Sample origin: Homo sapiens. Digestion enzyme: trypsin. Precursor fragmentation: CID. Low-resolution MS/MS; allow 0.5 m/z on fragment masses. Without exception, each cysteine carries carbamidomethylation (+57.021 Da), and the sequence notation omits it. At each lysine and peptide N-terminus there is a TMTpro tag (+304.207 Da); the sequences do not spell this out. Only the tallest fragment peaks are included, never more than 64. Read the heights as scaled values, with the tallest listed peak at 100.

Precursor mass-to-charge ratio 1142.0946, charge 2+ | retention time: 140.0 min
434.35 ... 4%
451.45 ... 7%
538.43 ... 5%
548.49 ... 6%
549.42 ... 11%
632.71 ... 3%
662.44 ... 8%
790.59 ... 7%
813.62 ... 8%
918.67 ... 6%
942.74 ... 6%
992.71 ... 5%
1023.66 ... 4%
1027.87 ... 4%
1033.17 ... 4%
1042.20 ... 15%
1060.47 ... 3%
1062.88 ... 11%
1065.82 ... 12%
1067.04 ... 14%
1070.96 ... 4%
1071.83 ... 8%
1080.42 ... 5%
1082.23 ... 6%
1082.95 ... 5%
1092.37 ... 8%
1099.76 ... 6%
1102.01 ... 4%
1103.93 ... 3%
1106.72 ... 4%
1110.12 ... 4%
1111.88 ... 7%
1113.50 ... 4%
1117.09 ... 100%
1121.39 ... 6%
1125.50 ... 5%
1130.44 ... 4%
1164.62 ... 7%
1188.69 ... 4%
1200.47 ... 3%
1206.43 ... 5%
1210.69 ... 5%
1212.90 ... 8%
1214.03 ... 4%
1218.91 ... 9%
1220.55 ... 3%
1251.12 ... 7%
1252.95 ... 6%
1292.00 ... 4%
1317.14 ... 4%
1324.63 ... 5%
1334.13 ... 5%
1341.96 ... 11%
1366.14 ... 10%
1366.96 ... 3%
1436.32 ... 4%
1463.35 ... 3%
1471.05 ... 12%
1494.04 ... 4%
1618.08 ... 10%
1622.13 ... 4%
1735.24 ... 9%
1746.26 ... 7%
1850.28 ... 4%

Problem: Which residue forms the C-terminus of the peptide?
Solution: Residue: lysine (K).

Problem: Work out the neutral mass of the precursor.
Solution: First m/z − 1.00728, then × 2: 2282.175 Da.

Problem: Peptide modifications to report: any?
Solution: Negative.

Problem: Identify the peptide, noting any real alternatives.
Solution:
1. EDIQQFFEEFQSK	very strong

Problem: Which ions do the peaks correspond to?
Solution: b6 (1065.82), b9 (1471.05), b2 (549.42), b8 (1341.96), b10 (1618.08), y8 (1366.14), y7 (1218.91), y11 (1735.24), y4 (813.62), y6 (1071.83), b7 (1212.90), b3 (662.44), y1 (451.45), b4 (790.59), b11 (1746.26), y5 (942.74), b5 (918.67), y2 (538.43), y10 (1622.13), y12 (1850.28), b7 isotope (1214.03), y9 (1494.04), y8 isotope (1366.96)

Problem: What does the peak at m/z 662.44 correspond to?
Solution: The m/z 662.44 peak is b3, meaning the first 3 residues (EDI), charge 1+.